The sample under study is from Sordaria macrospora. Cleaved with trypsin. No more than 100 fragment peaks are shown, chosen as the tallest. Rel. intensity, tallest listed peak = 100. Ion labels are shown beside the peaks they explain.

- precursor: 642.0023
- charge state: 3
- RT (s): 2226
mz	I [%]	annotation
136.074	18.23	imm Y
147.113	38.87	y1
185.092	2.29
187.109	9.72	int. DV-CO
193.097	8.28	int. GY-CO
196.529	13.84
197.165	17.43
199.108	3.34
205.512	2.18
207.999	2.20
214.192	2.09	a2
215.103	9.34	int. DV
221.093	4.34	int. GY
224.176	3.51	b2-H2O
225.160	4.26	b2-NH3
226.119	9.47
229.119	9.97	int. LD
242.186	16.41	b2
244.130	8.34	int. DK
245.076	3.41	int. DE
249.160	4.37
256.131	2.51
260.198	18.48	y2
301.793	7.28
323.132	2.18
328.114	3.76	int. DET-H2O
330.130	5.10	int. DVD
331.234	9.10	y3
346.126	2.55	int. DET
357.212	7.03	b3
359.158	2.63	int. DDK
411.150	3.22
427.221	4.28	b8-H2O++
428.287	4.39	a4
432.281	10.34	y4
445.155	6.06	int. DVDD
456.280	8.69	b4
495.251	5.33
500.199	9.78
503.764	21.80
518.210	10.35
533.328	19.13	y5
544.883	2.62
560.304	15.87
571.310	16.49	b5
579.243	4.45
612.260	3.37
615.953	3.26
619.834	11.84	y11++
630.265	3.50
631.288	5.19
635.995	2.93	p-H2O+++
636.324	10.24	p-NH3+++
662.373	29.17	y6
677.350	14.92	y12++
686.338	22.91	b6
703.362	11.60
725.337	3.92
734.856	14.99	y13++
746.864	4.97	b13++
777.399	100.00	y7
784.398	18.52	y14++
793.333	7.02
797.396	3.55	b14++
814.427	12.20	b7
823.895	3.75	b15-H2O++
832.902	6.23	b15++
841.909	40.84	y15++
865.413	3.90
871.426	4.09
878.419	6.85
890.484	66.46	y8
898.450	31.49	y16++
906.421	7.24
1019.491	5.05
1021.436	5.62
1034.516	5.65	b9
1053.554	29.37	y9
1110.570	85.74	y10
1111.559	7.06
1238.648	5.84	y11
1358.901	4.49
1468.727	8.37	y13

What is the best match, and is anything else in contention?
KLDVDDKGYIDETTAIK
Confidence: almost certain, 99%
Other possibilities: none